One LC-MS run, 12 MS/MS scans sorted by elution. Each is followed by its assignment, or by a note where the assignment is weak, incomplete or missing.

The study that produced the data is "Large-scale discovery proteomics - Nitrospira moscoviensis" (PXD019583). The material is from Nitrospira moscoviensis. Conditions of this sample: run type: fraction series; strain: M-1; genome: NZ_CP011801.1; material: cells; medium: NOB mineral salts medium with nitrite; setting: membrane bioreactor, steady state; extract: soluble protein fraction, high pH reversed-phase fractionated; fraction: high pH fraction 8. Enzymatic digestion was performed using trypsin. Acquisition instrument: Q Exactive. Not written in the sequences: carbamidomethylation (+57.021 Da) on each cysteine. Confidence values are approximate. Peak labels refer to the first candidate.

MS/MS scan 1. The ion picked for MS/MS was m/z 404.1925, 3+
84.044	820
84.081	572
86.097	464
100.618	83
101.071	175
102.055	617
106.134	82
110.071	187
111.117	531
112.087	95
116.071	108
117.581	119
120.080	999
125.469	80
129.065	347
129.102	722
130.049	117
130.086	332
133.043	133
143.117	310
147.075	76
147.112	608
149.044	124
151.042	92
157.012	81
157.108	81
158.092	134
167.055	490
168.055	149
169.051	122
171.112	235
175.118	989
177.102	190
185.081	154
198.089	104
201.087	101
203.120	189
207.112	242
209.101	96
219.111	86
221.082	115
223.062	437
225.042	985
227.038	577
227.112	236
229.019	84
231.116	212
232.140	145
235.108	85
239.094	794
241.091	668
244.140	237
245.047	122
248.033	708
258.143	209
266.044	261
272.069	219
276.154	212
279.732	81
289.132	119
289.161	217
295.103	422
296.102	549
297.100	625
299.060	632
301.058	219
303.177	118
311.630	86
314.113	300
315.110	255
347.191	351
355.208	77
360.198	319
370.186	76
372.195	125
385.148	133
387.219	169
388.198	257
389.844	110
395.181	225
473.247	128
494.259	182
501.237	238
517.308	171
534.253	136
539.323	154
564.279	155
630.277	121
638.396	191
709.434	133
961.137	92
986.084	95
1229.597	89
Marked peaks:
147.112 y1
276.154 y2
347.191 y3
494.259 y4
244.140 b2
372.195 b3
501.237 b4
630.277 b5
129.102 y1-H2O
130.086 y1-NH3
258.143 y2-H2O
227.112 b2-NH3
473.247 a4
84.044 imm(E-H2O)
84.081 imm(K-NH3)
101.071 imm(Q)
102.055 imm(E)
112.087 imm(R-NH3)
120.080 imm(F)
Top candidate: SRQEESFAEK
Probability: 0.99
Intensity explained: 28%

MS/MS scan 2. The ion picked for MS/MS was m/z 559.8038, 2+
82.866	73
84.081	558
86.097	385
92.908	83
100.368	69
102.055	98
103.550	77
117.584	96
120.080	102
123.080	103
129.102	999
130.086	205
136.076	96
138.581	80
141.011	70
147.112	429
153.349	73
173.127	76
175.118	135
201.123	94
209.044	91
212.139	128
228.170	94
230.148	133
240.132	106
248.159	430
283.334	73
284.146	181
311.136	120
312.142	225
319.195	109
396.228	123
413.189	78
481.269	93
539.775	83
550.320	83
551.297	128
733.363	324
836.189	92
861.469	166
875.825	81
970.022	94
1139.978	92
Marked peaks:
147.112 y1
248.159 y2
319.195 y3
733.363 y7
861.469 y8
129.102 y1-H2O
130.086 y1-NH3
240.132 b3-H2O
230.148 a3
551.297 precursor-NH3++
84.081 imm(K-NH3)
102.055 imm(E)
Top candidate: GTVKDAVEATK
Probability: 0.99
Intensity explained: 52%

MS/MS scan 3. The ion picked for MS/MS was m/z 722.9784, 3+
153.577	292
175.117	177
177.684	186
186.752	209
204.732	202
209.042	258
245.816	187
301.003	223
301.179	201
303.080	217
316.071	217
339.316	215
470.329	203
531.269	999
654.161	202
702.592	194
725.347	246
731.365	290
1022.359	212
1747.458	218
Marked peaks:
175.117 y1
531.269 y5
725.347 y7
Top candidate: AGDCLLTHDDTDQGHPMAGR
Probability: 0.60

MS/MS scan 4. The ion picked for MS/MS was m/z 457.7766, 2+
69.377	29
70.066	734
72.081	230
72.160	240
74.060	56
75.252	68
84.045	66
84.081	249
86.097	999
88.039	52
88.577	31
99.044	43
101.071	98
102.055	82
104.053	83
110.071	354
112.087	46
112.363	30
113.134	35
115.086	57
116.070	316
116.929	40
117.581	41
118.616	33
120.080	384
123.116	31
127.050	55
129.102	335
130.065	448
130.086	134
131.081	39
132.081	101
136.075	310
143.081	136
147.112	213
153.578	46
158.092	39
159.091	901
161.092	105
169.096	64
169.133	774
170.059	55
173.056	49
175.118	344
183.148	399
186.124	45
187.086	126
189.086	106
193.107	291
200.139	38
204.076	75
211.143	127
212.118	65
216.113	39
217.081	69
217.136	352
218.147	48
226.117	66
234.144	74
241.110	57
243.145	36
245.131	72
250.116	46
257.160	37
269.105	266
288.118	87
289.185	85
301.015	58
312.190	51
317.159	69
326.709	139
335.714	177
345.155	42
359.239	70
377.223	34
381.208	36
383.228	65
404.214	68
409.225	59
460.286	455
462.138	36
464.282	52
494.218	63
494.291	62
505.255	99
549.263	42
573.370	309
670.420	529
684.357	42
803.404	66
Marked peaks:
175.118 y1
359.239 y3
460.286 y4
573.370 y5
670.420 y6
335.714 y6++
245.131 b2
158.092 y1-NH3
326.709 y6-H2O++
217.136 a2
312.190 internal PLT
383.228 internal PLTA
70.066 imm(P)
74.060 imm(T)
86.097 imm(L/I)
104.053 imm(M)
112.087 imm(R-NH3)
Top candidate: LMPLTALR
Probability: 0.99
Intensity explained: 33%

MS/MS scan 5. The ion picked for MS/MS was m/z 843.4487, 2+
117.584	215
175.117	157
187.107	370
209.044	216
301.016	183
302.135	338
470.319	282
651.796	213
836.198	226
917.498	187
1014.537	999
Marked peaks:
917.498 y9
1014.537 y10
187.107 b2
302.135 internal TEA
Top candidate: SVITEAAPPADSSVTLK
Probability: 0.60

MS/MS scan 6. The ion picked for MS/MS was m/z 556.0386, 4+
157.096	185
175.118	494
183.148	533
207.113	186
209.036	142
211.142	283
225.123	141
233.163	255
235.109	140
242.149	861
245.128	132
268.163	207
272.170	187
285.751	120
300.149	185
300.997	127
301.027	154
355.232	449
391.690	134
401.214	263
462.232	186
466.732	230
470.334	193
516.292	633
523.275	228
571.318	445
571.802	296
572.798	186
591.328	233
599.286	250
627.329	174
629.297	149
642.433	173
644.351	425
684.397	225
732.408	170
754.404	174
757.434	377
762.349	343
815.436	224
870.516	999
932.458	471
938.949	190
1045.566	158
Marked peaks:
175.118 y1
462.232 y4
599.286 y5
300.149 y5++
762.349 y6
932.458 y8
466.732 y8++
523.275 y9++
571.802 y10++
391.690 b7++
268.163 internal PLG
Top candidate: YGDVHPILPSPLGLYHEGTR
Probability: 0.90
Intensity explained: 25%
Likely interfering peptide: LQLLQPFPR, charge 2, m/z 556.33; its peaks: b2 242.149, y2 272.170, b3 355.232, y4 516.292, y5 644.351, y6 757.434, y7 870.516

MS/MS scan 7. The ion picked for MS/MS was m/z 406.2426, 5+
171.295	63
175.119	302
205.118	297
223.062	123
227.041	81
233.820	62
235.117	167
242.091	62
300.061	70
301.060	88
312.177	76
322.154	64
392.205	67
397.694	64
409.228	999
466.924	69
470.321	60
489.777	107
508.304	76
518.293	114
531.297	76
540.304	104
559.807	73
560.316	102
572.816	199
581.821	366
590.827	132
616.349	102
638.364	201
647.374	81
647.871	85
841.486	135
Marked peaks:
175.119 y1
312.177 y2
409.228 y3
205.118 y3++
508.304 y4
647.374 b11++
392.205 y3-NH3
638.364 b11-H2O++
235.117 internal PH
647.871 b11++ 13C
Top candidate: IPIRDIVFHTTLLVPHR
Probability: 0.90
Intensity explained: 50%

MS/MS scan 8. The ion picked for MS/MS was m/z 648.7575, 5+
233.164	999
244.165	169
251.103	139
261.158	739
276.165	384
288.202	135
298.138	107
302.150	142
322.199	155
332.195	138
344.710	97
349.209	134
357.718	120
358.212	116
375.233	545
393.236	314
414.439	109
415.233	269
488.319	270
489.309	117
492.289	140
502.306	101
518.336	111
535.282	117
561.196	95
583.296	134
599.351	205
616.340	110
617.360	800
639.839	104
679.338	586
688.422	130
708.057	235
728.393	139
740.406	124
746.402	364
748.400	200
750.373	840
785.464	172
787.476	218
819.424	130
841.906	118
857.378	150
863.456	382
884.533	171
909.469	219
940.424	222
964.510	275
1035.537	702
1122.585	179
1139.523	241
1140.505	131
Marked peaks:
276.165 y2
375.233 y3
488.319 y4
617.360 y5
746.402 y6
909.469 y7
1139.523 y9
322.199 b6++
358.212 y3-NH3
599.351 y5-H2O
728.393 y6-H2O
298.138 internal PEA
Top candidate: LPPVVHLAAVPTGVKPKPEAVDDYEEIVTR
Probability: 0.90
Intensity explained: 27%
Likely interfering peptide: LFATLAGSWTTK, charge 2, m/z 648.35; its peaks: b2 261.158, b3 332.195, y3 349.209, y4 535.282, y6 679.338, y7 750.373, y8 863.456, y9 964.510, y10 1035.537

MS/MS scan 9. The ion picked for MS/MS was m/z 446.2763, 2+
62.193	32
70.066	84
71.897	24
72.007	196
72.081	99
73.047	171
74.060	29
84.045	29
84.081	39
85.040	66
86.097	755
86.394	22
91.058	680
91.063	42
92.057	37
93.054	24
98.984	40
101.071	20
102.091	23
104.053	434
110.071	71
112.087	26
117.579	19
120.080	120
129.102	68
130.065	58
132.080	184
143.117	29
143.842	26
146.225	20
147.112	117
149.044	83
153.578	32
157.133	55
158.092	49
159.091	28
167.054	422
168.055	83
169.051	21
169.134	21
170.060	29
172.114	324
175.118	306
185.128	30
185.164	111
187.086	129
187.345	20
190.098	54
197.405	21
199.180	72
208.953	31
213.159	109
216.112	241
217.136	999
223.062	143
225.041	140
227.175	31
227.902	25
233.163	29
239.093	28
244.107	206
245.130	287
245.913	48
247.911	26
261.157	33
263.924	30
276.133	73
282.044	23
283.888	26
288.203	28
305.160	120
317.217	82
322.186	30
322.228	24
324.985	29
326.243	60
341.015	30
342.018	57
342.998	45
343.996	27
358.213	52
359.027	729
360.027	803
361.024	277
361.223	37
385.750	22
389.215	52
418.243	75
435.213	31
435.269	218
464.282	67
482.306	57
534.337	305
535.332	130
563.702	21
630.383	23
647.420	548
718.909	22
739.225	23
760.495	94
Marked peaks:
175.118 y1
322.186 y2
435.269 y3
534.337 y4
647.420 y5
245.130 b2
358.213 b3
158.092 y1-NH3
305.160 y2-NH3
418.243 y3-NH3
217.136 a2
326.243 internal LLV
72.081 imm(V)
86.097 imm(L/I)
104.053 imm(M)
112.087 imm(R-NH3)
120.080 imm(F)
Top candidate: MLLVIFR
Probability: 0.99
Intensity explained: 37%

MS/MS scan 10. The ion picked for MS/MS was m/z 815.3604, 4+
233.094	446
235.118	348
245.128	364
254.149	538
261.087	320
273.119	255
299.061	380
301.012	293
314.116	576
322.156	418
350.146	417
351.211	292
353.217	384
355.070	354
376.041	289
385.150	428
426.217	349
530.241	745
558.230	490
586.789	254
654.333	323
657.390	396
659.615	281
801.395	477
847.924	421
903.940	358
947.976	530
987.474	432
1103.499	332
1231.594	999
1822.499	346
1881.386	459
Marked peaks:
426.217 y3
654.333 y5
801.395 y6
987.474 y7
1231.594 y9
1103.499 y17++
558.230 b4
530.241 a4
Top candidate: [Gln->pyro-Glu]-QPYWFNPHSCGYYDTKPFWFVENHR
Probability: 0.90
Intensity explained: 31%

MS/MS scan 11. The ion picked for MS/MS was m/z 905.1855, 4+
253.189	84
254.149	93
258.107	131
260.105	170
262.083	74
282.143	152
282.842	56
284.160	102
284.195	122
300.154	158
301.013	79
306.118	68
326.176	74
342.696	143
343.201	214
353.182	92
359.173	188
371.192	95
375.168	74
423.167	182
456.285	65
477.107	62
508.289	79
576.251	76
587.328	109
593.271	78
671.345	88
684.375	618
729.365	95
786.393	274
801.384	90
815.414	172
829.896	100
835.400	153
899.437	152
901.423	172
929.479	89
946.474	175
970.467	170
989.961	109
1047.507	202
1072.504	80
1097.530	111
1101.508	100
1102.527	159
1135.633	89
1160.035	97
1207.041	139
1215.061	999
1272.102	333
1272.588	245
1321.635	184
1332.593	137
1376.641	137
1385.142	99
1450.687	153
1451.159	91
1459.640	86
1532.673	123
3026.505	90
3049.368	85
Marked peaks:
508.289 y4
671.345 y5
899.437 y7
970.467 y8
1101.508 y9
1332.593 y11
989.961 y16++
1215.061 y20++
1385.142 y23++
1450.687 y24++
371.192 b4
1376.641 y23-NH3++
353.182 b4-H2O
946.474 b17-NH3++
258.107 internal AEG
282.143 internal EGL-H2O
300.154 internal EGL
359.173 internal MQV
423.167 internal YMQ
Top candidate: LAEGLAYMQVIPHTDRLDYVCAMANNYAYVR
Probability: 0.90
Intensity explained: 38%

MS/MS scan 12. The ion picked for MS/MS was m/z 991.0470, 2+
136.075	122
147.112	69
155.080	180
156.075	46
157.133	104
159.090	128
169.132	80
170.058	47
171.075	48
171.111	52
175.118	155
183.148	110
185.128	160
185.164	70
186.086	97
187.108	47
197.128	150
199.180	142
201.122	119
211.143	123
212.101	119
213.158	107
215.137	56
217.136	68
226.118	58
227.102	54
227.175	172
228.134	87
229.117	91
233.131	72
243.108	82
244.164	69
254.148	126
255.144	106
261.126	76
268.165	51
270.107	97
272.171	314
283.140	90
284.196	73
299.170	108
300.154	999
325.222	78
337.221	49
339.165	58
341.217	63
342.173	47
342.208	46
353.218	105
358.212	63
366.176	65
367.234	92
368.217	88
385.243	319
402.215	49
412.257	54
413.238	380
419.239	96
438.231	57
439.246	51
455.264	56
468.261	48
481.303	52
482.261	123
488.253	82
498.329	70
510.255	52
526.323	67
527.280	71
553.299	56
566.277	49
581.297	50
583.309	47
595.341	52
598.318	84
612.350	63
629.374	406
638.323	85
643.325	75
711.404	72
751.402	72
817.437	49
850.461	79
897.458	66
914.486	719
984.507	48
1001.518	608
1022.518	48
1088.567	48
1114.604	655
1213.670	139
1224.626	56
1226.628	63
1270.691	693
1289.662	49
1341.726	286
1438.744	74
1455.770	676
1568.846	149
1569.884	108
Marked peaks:
175.118 y1
272.171 y2
419.239 y3
629.374 y5
817.437 y7
914.486 y8
1001.518 y9
1114.604 y10
1213.670 y11
1270.691 y12
1341.726 y13
1455.770 y14
1568.846 y15
185.128 b2
300.154 b3
413.238 b4
526.323 b5
711.404 b7
255.144 y2-NH3
402.215 y3-NH3
612.350 y5-NH3
897.458 y8-NH3
1438.744 y14-NH3
751.402 b8-NH3
850.461 b9-NH3
157.133 a2
385.243 a4
498.329 a5
155.080 internal PG
183.148 internal PL-CO
185.164 internal VL-CO
186.086 internal NA
199.180 internal LI-CO
201.122 internal LS
211.143 internal PL
213.158 internal VL
227.175 internal LI
228.134 internal IN
229.117 internal DL
243.108 internal NAG
299.170 internal INA
341.217 internal LIN
358.212 internal PLF
412.257 internal LINA
455.264 internal PLFP
643.325 internal PGMPLF
Top candidate: LADLINAGVLSPGMPLFPR
Probability: 0.99
Intensity explained: 71%